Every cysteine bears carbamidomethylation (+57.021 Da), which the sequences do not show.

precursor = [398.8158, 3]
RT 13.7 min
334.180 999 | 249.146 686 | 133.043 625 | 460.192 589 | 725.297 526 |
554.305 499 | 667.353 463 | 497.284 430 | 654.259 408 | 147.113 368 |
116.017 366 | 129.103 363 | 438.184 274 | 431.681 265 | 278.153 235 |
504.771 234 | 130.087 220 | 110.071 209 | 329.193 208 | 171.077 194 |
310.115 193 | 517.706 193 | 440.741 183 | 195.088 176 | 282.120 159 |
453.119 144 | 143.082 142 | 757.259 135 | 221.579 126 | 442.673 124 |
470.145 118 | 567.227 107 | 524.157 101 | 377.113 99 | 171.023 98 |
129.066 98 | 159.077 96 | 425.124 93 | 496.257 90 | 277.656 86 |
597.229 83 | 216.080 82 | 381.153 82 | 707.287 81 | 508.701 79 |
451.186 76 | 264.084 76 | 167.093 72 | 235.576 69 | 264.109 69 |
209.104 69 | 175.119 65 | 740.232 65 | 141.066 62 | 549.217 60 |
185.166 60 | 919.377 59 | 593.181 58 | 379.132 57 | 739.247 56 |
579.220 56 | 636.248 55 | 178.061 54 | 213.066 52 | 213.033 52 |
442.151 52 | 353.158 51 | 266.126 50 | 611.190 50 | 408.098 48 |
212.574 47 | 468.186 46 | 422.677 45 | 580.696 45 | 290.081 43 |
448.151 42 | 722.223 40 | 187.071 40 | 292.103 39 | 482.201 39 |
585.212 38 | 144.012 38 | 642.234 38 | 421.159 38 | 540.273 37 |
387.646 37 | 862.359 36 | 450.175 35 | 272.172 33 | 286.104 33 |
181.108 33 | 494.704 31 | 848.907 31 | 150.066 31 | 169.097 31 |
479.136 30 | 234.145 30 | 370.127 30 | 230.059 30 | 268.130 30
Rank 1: CN(deam)GHASECMK
ID confidence: 99%
Elemental formula: C44H71N15O18S3 | Precursor mass error: -0.7 ppm | Share of listed intensity explained: 46% | Protein: Laminin subunit gamma-1 (LAMC1, P11047) | Protein positions: 288-297 | Taxon: Homo sapiens | Residues the ladder does not order: none
Peak labels:
110.071,immonium H
129.103,y1-H2O
130.087,y1-NH3
133.043,a1
147.113,y1
235.576,b4++
266.126,internal GHA
278.153,y2
310.115,internal N(deam)GH
353.158,internal GHAS
370.127,b7-H2O++
377.113,internal SEC
379.132,b7++
381.153,internal N(deam)GHA
421.159,y3-NH3
422.677,y7-H2O++
431.681,y7++
438.184,y3
442.151,a4
448.151,internal ASEC
451.186,y8-H2O++
453.119,b4-NH3
460.192,y8++
470.145,b4
508.701,y9-H2O++
517.706,y9++
524.157,b5-NH3
549.217,y4-H2O
567.227,y4
611.190,b6-NH3
636.248,y5-H2O
654.259,y5
707.287,y6-H2O
725.297,y6
739.247,b7-H2O
740.232,b7-NH3
757.259,b7
862.359,y7
919.377,y8

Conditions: Sample: Homo sapiens. Conditions of this sample: clinical group: histologically normal; time: adult; material: prostate; extract: SDS-PAGE gel protein fractionation; method: gel fractionation, LTQ Orbitrap Elite; fraction: 05. Digested with trypsin. Fragmentation = HCD.